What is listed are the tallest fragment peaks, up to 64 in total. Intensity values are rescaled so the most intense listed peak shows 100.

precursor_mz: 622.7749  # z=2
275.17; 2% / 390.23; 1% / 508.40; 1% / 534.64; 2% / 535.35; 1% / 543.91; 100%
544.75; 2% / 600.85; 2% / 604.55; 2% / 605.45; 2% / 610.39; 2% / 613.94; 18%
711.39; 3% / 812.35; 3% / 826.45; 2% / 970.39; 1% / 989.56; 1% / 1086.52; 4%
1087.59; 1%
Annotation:
275.17: y2+ +QK
390.23: y3+ +D
711.39: y6+ +TGY
826.45: y7+ +D
1086.52: y9+ +PY
543.91: y9++
970.39: b9+
535.35: y4-H2O+
534.64: y9-H2O++
613.94: p-H2O++
1087.59: y9+ iso1
Match: GTPYDTGYDQK
Confidence: almost certain
Competing matches: nothing close
Modified residues: none | Matched intensity: 90% | Cleavages seen: 5 of 10 | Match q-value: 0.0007 | Organism: Butyrivibrio fibrisolvens | Observed mass: 1243.535 Da | Stretches of unproven order: G1-T2, P3-Y4, T6-Y8, Q10-K11

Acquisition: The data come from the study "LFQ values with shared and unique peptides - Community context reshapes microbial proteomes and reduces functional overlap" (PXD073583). The sample: medium: YCFA medium. The protease used was trypsin. The data were collected using CID fragmentation. MS2 resolution: low (0.5 m/z tolerance).